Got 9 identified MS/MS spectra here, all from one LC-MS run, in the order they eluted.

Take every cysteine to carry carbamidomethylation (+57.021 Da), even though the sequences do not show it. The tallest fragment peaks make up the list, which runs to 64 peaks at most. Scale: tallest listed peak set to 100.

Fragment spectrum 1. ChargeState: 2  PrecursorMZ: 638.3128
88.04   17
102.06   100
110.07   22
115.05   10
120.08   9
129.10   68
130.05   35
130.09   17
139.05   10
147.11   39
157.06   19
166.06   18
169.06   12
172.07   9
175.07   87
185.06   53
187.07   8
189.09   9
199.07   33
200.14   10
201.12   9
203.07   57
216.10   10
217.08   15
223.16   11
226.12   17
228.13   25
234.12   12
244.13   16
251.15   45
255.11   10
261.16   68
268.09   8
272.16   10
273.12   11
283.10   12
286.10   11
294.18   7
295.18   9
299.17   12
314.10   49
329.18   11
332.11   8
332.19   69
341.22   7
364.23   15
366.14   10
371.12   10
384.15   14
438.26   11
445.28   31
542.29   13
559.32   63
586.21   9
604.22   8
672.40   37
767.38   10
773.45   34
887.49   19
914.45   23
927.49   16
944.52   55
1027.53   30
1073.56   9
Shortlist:
* DSEGNTINLANK | 0.99
Error: +0.6 ppm
Intensity explained: 75%
Peak identities:
88.04   17 <a1>
102.06   100 <imm. E>
110.07   22 <?>
115.05   10 <?>
120.08   9 <?>
129.10   68 <y1-18>
130.05   35 <?>
130.09   17 <y1-17>
139.05   10 <?>
147.11   39 <y1>
157.06   19 <?>
166.06   18 <?>
169.06   12 <internal EG-18>
172.07   9 <internal GN>
175.07   87 <a2>
185.06   53 <b2-18>
187.07   8 <internal EG>
189.09   9 <internal SE-28>
199.07   33 <internal SE-18>
200.14   10 <internal IN-28>
201.12   9 <?>
203.07   57 <b2>
216.10   10 <internal NT>
217.08   15 <internal SE>
223.16   11 <?>
226.12   17 <?>
228.13   25 <internal IN>
234.12   12 <?>
244.13   16 <y2-17>
251.15   45 <?>
255.11   10 <internal GNT-18>
261.16   68 <y2>
268.09   8 <?>
272.16   10 <?>
273.12   11 <internal GNT>
283.10   12 <?>
286.10   11 <?>
294.18   7 <?>
295.18   9 <?>
299.17   12 <internal NLA>
314.10   49 <b3-18>
329.18   11 <internal NTI>
332.11   8 <b3>
332.19   69 <y3>
341.22   7 <internal INL>
364.23   15 <?>
366.14   10 <?>
371.12   10 <b4-18>
384.15   14 <?>
438.26   11 <?>
445.28   31 <y4>
542.29   13 <y5-17>
559.32   63 <y5>
586.21   9 <b6-18>
604.22   8 <b6>
672.40   37 <y6>
767.38   10 <?>
773.45   34 <y7>
887.49   19 <y8>
914.45   23 <?>
927.49   16 <y9-17>
944.52   55 <y9>
1027.53   30 <?>
1073.56   9 <y10>

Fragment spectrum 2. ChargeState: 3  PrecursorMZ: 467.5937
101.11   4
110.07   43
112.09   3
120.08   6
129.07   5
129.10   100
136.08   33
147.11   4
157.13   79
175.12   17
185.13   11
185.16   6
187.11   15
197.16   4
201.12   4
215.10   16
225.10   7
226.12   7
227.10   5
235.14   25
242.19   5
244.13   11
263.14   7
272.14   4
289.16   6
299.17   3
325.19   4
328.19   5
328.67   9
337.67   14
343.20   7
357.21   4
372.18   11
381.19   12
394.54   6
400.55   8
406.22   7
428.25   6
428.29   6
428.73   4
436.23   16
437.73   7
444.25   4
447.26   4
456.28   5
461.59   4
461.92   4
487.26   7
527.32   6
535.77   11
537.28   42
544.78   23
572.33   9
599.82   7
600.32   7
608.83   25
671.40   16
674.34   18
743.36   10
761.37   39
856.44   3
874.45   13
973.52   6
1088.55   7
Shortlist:
* ALKDVISHTFNR | 0.99
Error: +1.5 ppm
Intensity explained: 69%
Peak identities:
101.11   4 <imm. K>
110.07   43 <imm. H>
112.09   3 <imm. R-17>
120.08   6 <imm. F>
129.07   5 <?>
129.10   100 <?>
136.08   33 <?>
147.11   4 <?>
157.13   79 <a2>
175.12   17 <y1>
185.13   11 <b2>
185.16   6 <?>
187.11   15 <internal DV-28>
197.16   4 <?>
201.12   4 <internal IS>
215.10   16 <internal DV>
225.10   7 <internal SH>
226.12   7 <?>
227.10   5 <?>
235.14   25 <?>
242.19   5 <internal LK>
244.13   11 <internal KD>
263.14   7 <?>
272.14   4 <y2-17>
289.16   6 <y2>
299.17   3 <?>
325.19   4 <?>
328.19   5 <internal DVI>
328.67   9 <y5-18^2>
337.67   14 <y5^2>
343.20   7 <internal KDV>
357.21   4 <internal LKD>
372.18   11 <y6-18^2>
381.19   12 <y6^2>
394.54   6 <?>
400.55   8 <?>
406.22   7 <y10^3>
428.25   6 <b4>
428.29   6 <?>
428.73   4 <y7-18^2>
436.23   16 <y3>
437.73   7 <y7^2>
444.25   4 <?>
447.26   4 <?>
456.28   5 <internal LKDV>
461.59   4 <prec-18^3>
461.92   4 <prec-18^3 isotope>
487.26   7 <y8^2>
527.32   6 <b5>
535.77   11 <y9-18^2>
537.28   42 <y4>
544.78   23 <y9^2>
572.33   9 <?>
599.82   7 <y10-18^2>
600.32   7 <y10-18^2 isotope>
608.83   25 <y10^2>
671.40   16 <?>
674.34   18 <y5>
743.36   10 <y6-18>
761.37   39 <y6>
856.44   3 <y7-18>
874.45   13 <y7>
973.52   6 <y8>
1088.55   7 <y9>

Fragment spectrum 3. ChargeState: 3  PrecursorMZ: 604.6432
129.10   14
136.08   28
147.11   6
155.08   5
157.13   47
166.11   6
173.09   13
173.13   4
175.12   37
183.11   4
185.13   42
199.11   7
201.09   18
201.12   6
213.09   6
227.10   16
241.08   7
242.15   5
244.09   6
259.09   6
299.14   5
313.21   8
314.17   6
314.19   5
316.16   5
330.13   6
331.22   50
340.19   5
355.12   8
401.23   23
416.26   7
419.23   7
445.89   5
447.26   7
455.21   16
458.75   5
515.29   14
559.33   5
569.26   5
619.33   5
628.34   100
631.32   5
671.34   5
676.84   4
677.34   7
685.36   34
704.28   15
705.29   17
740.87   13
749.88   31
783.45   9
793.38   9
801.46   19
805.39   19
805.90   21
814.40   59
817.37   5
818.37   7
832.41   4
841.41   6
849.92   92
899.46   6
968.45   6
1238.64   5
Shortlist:
* IAEENPEIDIEIDRR | 0.99
Error: +0.9 ppm
Intensity explained: 80%
Peak identities:
129.10   14 <?>
136.08   28 <?>
147.11   6 <?>
155.08   5 <?>
157.13   47 <a2>
166.11   6 <y2^2>
173.09   13 <internal AE-28>
173.13   4 <?>
175.12   37 <y1>
183.11   4 <?>
185.13   42 <b2>
199.11   7 <internal PE-28>
201.09   18 <internal AE>
201.12   6 <?>
213.09   6 <?>
227.10   16 <internal PE>
241.08   7 <internal EE-18>
242.15   5 <?>
244.09   6 <internal EN>
259.09   6 <internal EE>
299.14   5 <?>
313.21   8 <y2-18>
314.17   6 <b3>
314.19   5 <y2-17>
316.16   5 <?>
330.13   6 <internal AEE>
331.22   50 <y2>
340.19   5 <internal PEI>
355.12   8 <?>
401.23   23 <y6^2>
416.26   7 <?>
419.23   7 <?>
445.89   5 <?>
447.26   7 <?>
455.21   16 <internal PEID>
458.75   5 <y7^2>
515.29   14 <y8^2>
559.33   5 <y4>
569.26   5 <?>
619.33   5 <y10-18^2>
628.34   100 <y10^2>
631.32   5 <?>
671.34   5 <y5-17>
676.84   4 <y11-17^2>
677.34   7 <y11-17^2 isotope>
685.36   34 <y11^2>
704.28   15 <?>
705.29   17 <?>
740.87   13 <y12-18^2>
749.88   31 <y12^2>
783.45   9 <y6-18>
793.38   9 <?>
801.46   19 <y6>
805.39   19 <y13-18^2>
805.90   21 <y13-18^2 isotope>
814.40   59 <y13^2>
817.37   5 <?>
818.37   7 <?>
832.41   4 <?>
841.41   6 <y14-17^2>
849.92   92 <y14^2>
899.46   6 <y7-17>
968.45   6 <?>
1238.64   5 <y10-17>

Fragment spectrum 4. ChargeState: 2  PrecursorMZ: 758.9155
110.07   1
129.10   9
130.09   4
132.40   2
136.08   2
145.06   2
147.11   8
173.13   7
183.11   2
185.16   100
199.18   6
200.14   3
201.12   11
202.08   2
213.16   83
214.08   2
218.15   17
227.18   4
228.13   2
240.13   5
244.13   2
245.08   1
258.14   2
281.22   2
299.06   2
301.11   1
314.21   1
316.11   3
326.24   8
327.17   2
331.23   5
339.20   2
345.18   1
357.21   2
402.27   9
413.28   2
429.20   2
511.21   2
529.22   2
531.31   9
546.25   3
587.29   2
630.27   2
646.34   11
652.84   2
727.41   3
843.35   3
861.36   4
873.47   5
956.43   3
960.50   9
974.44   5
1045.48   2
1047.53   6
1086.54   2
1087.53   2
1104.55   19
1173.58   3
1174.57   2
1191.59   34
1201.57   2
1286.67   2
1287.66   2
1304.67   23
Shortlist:
* VILSGSSNLDEAIAK | 0.99
Error: +1.3 ppm
Intensity explained: 88%
Peak identities:
110.07   1 <?>
129.10   9 <y1-18>
130.09   4 <y1-17>
132.40   2 <?>
136.08   2 <?>
145.06   2 <internal SG>
147.11   8 <y1>
173.13   7 <?>
183.11   2 <?>
185.16   100 <a2>
199.18   6 <internal IL-28>
200.14   3 <y2-18>
201.12   11 <y2-17>
202.08   2 <internal SN>
213.16   83 <b2>
214.08   2 <?>
218.15   17 <y2>
227.18   4 <internal IL>
228.13   2 <internal NL>
240.13   5 <internal LSG-18>
244.13   2 <?>
245.08   1 <internal DE>
258.14   2 <internal LSG>
281.22   2 <?>
299.06   2 <?>
301.11   1 <?>
314.21   1 <y3-17>
316.11   3 <internal DEA>
326.24   8 <b3>
327.17   2 <?>
331.23   5 <y3>
339.20   2 <?>
345.18   1 <internal LSGS>
357.21   2 <?>
402.27   9 <y4>
413.28   2 <b4>
429.20   2 <internal LDEA>
511.21   2 <?>
529.22   2 <?>
531.31   9 <y5>
546.25   3 <?>
587.29   2 <y12-18^2>
630.27   2 <?>
646.34   11 <y6>
652.84   2 <y13^2>
727.41   3 <?>
843.35   3 <?>
861.36   4 <?>
873.47   5 <y8>
956.43   3 <?>
960.50   9 <y9>
974.44   5 <?>
1045.48   2 <?>
1047.53   6 <y10>
1086.54   2 <y11-18>
1087.53   2 <y11-17>
1104.55   19 <y11>
1173.58   3 <y12-18>
1174.57   2 <y12-17>
1191.59   34 <y12>
1201.57   2 <?>
1286.67   2 <y13-18>
1287.66   2 <y13-18 isotope>
1304.67   23 <y13>

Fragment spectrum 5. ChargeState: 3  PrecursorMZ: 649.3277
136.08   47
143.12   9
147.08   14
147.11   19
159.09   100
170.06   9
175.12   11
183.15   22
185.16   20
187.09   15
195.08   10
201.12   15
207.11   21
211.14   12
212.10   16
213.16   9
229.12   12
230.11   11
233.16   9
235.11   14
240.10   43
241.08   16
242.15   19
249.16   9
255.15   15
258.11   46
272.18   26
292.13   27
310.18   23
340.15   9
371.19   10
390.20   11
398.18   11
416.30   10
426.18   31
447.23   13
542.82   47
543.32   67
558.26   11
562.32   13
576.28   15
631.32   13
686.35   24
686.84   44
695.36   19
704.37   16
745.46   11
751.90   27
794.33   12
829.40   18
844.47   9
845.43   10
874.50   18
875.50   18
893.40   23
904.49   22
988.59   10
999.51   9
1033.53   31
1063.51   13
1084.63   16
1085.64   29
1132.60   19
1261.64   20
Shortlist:
* EQWLQEVESIKEHYK | 0.99
Error: +1.6 ppm
Intensity explained: 51%
Peak identities:
136.08   47 <imm. Y>
143.12   9 <?>
147.08   14 <y2-17^2>
147.11   19 <y1>
159.09   100 <imm. W>
170.06   9 <?>
175.12   11 <?>
183.15   22 <?>
185.16   20 <?>
187.09   15 <?>
195.08   10 <?>
201.12   15 <internal SI>
207.11   21 <?>
211.14   12 <?>
212.10   16 <?>
213.16   9 <?>
229.12   12 <internal EV>
230.11   11 <a2>
233.16   9 <?>
235.11   14 <?>
240.10   43 <b2-18>
241.08   16 <b2-17>
242.15   19 <internal LQ>
249.16   9 <?>
255.15   15 <?>
258.11   46 <b2>
272.18   26 <?>
292.13   27 <?>
310.18   23 <y2>
340.15   9 <?>
371.19   10 <internal LQE>
390.20   11 <?>
398.18   11 <?>
416.30   10 <?>
426.18   31 <b3-18>
447.23   13 <y3>
542.82   47 <?>
543.32   67 <?>
558.26   11 <y4-18>
562.32   13 <?>
576.28   15 <y4>
631.32   13 <y10^2>
686.35   24 <?>
686.84   44 <y11-17^2>
695.36   19 <y11^2>
704.37   16 <y5>
745.46   11 <?>
751.90   27 <y12^2>
794.33   12 <?>
829.40   18 <?>
844.47   9 <?>
845.43   10 <?>
874.50   18 <?>
875.50   18 <?>
893.40   23 <?>
904.49   22 <y7>
988.59   10 <?>
999.51   9 <?>
1033.53   31 <y8>
1063.51   13 <?>
1084.63   16 <?>
1085.64   29 <?>
1132.60   19 <y9>
1261.64   20 <y10>
Looks chimeric with: VLPLETIDKLR (2+), giving 175.12: y1 | 213.16: b2 | 416.30: y3 | 745.46: y6 | 874.50: y7 | 1084.63: y9

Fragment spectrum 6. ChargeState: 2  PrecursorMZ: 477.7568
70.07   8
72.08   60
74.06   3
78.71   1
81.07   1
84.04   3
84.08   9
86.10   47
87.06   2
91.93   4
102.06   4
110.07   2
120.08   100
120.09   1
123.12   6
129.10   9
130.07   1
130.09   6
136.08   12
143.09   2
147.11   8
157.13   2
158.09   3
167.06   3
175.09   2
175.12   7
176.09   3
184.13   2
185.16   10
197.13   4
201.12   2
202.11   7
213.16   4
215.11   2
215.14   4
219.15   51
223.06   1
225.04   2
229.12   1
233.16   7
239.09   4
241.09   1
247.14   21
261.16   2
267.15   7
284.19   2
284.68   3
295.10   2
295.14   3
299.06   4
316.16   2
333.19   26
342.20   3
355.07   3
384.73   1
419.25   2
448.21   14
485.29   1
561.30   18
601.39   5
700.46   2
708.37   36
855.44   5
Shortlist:
* VFFLDTGR | 0.99
Error: +2.1 ppm
Intensity explained: 73%
Peak identities:
70.07   8 <?>
72.08   60 <imm. V>
74.06   3 <imm. T>
78.71   1 <?>
81.07   1 <?>
84.04   3 <?>
84.08   9 <?>
86.10   47 <imm. L/I>
87.06   2 <?>
91.93   4 <?>
102.06   4 <?>
110.07   2 <?>
120.08   100 <imm. F>
120.09   1 <?>
123.12   6 <?>
129.10   9 <?>
130.07   1 <?>
130.09   6 <?>
136.08   12 <?>
143.09   2 <?>
147.11   8 <?>
157.13   2 <?>
158.09   3 <y1-17>
167.06   3 <?>
175.09   2 <?>
175.12   7 <y1>
176.09   3 <?>
184.13   2 <?>
185.16   10 <?>
197.13   4 <?>
201.12   2 <internal LD-28>
202.11   7 <?>
213.16   4 <?>
215.11   2 <y2-17>
215.14   4 <?>
219.15   51 <a2>
223.06   1 <?>
225.04   2 <?>
229.12   1 <internal LD>
233.16   7 <internal FL-28>
239.09   4 <?>
241.09   1 <?>
247.14   21 <b2>
261.16   2 <internal FL>
267.15   7 <internal FF-28>
284.19   2 <?>
284.68   3 <?>
295.10   2 <?>
295.14   3 <internal FF>
299.06   4 <?>
316.16   2 <y3-17>
333.19   26 <y3>
342.20   3 <?>
355.07   3 <?>
384.73   1 <?>
419.25   2 <?>
448.21   14 <y4>
485.29   1 <?>
561.30   18 <y5>
601.39   5 <?>
700.46   2 <?>
708.37   36 <y6>
855.44   5 <y7>

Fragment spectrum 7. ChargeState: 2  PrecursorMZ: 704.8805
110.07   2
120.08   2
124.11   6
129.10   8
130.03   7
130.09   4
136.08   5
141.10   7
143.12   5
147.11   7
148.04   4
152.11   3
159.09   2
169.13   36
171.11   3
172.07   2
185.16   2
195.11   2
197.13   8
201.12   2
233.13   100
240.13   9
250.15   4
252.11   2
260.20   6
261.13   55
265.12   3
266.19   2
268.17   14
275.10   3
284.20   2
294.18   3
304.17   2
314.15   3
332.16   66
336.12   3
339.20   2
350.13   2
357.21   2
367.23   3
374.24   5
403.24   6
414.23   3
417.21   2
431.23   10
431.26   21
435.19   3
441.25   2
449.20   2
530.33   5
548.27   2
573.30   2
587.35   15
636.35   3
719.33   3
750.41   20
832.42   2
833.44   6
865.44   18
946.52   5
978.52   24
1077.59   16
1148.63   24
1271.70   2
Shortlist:
* M[Oxidation]IAVIDYGVGNLK | 0.99
Error: +2.3 ppm
Intensity explained: 79%
Peak identities:
110.07   2 <?>
120.08   2 <?>
124.11   6 <?>
129.10   8 <y1-18>
130.03   7 <?>
130.09   4 <y1-17>
136.08   5 <imm. Y>
141.10   7 <?>
143.12   5 <internal AV-28>
147.11   7 <y1>
148.04   4 <?>
152.11   3 <?>
159.09   2 <?>
169.13   36 <?>
171.11   3 <internal AV>
172.07   2 <internal GN>
185.16   2 <?>
195.11   2 <?>
197.13   8 <b2-64>
201.12   2 <?>
233.13   100 <a2>
240.13   9 <?>
250.15   4 <?>
252.11   2 <?>
260.20   6 <y2>
261.13   55 <b2>
265.12   3 <?>
266.19   2 <?>
268.17   14 <b3-64>
275.10   3 <?>
284.20   2 <internal IAV>
294.18   3 <y6^2>
304.17   2 <a3>
314.15   3 <b3-18>
332.16   66 <b3>
336.12   3 <internal DYG>
339.20   2 <?>
350.13   2 <?>
357.21   2 <y3-17>
367.23   3 <b4-64>
374.24   5 <y3>
403.24   6 <a4>
414.23   3 <y4-17>
417.21   2 <?>
431.23   10 <b4>
431.26   21 <y4>
435.19   3 <internal DYGV>
441.25   2 <?>
449.20   2 <internal IDYG>
530.33   5 <y5>
548.27   2 <?>
573.30   2 <?>
587.35   15 <y6>
636.35   3 <?>
719.33   3 <?>
750.41   20 <y7>
832.42   2 <?>
833.44   6 <?>
865.44   18 <y8>
946.52   5 <?>
978.52   24 <y9>
1077.59   16 <y10>
1148.63   24 <y11>
1271.70   2 <?>

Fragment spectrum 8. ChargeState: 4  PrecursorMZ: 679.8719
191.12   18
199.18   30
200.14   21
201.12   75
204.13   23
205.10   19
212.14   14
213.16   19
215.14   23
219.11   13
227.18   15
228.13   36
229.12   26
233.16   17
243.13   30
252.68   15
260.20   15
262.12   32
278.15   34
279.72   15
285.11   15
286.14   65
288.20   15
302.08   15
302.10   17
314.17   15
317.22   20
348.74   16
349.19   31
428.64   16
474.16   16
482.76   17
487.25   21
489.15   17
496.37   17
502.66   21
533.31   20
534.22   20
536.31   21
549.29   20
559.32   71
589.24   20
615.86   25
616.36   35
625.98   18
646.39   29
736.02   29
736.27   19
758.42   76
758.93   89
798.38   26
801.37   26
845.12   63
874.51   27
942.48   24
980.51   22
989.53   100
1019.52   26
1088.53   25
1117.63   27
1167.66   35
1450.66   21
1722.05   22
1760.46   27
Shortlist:
* LASTNPDKNFIAVDIKDEVLALAMK | 0.90
Error: +2.5 ppm
Intensity explained: 38%
Peak identities:
191.12   18 <?>
199.18   30 <?>
200.14   21 <?>
201.12   75 <?>
204.13   23 <?>
205.10   19 <?>
212.14   14 <?>
213.16   19 <?>
215.14   23 <?>
219.11   13 <?>
227.18   15 <?>
228.13   36 <?>
229.12   26 <?>
233.16   17 <?>
243.13   30 <?>
252.68   15 <?>
260.20   15 <?>
262.12   32 <?>
278.15   34 <y2>
279.72   15 <?>
285.11   15 <?>
286.14   65 <internal AVD>
288.20   15 <?>
302.08   15 <?>
302.10   17 <?>
314.17   15 <?>
317.22   20 <?>
348.74   16 <?>
349.19   31 <y3>
428.64   16 <?>
474.16   16 <?>
482.76   17 <?>
487.25   21 <b5>
489.15   17 <?>
496.37   17 <?>
502.66   21 <?>
533.31   20 <y5>
534.22   20 <?>
536.31   21 <?>
549.29   20 <?>
559.32   71 <y10^2>
589.24   20 <?>
615.86   25 <y11^2>
616.36   35 <y11^2 isotope>
625.98   18 <?>
646.39   29 <y6>
736.02   29 <?>
736.27   19 <?>
758.42   76 <y14^2>
758.93   89 <y14^2 isotope>
798.38   26 <?>
801.37   26 <?>
845.12   63 <?>
874.51   27 <y8>
942.48   24 <?>
980.51   22 <?>
989.53   100 <y9>
1019.52   26 <?>
1088.53   25 <b10>
1117.63   27 <y10>
1167.66   35 <?>
1450.66   21 <?>
1722.05   22 <?>
1760.46   27 <?>

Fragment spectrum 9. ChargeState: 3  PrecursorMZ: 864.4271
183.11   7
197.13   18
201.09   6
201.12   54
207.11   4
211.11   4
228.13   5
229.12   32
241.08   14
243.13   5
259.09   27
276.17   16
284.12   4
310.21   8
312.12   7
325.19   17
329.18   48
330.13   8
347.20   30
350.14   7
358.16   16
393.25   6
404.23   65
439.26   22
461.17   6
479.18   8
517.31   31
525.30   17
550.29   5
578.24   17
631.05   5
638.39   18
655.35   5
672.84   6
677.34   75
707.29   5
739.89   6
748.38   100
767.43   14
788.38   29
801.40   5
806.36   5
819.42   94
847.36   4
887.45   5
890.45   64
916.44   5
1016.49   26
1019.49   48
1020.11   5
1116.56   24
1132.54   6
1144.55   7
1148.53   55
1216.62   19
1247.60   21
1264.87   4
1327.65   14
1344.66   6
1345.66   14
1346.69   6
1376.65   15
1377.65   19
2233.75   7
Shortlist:
* TVQPVLESFDVEVEEAAACLGATR | 0.99
Error: +0.4 ppm
Intensity explained: 83%
Peak identities:
183.11   7 <b2-18>
197.13   18 <internal PV>
201.09   6 <internal EA>
201.12   54 <b2>
207.11   4 <?>
211.11   4 <internal VE-18>
228.13   5 <internal VQ>
229.12   32 <internal VE>
241.08   14 <internal EE-18>
243.13   5 <internal LE>
259.09   27 <internal EE>
276.17   16 <y2>
284.12   4 <?>
310.21   8 <internal PVL>
312.12   7 <internal EEA-18>
325.19   17 <internal VQP>
329.18   48 <b3>
330.13   8 <internal EEA>
347.20   30 <y3>
350.14   7 <internal SFD>
358.16   16 <internal EVE>
393.25   6 <?>
404.23   65 <y4>
439.26   22 <internal PVLE>
461.17   6 <?>
479.18   8 <internal ESFD>
517.31   31 <y5>
525.30   17 <b5>
550.29   5 <?>
578.24   17 <?>
631.05   5 <?>
638.39   18 <b6>
655.35   5 <?>
672.84   6 <?>
677.34   75 <y6>
707.29   5 <?>
739.89   6 <?>
748.38   100 <y7>
767.43   14 <b7>
788.38   29 <?>
801.40   5 <y8-18>
806.36   5 <?>
819.42   94 <y8>
847.36   4 <?>
887.45   5 <?>
890.45   64 <y9>
916.44   5 <?>
1016.49   26 <?>
1019.49   48 <y10>
1020.11   5 <?>
1116.56   24 <b10>
1132.54   6 <?>
1144.55   7 <?>
1148.53   55 <y11>
1216.62   19 <?>
1247.60   21 <y12>
1264.87   4 <?>
1327.65   14 <b12-17>
1344.66   6 <b12>
1345.66   14 <?>
1346.69   6 <?>
1376.65   15 <y13>
1377.65   19 <y13 isotope>
2233.75   7 <?>

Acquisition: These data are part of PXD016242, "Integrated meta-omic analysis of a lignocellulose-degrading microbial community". The sample: organism: SEM1b microbial consortium (Ruminiclostridium thermocellum, Coprothermobacter proteolyticus, Methanothermobacter thermautotrophicus and others); material: cells from culture; medium: spruce cellulose medium; time: 13 h. Proteins were subjected to digestion with trypsin. Data were collected with HCD fragmentation on Q Exactive.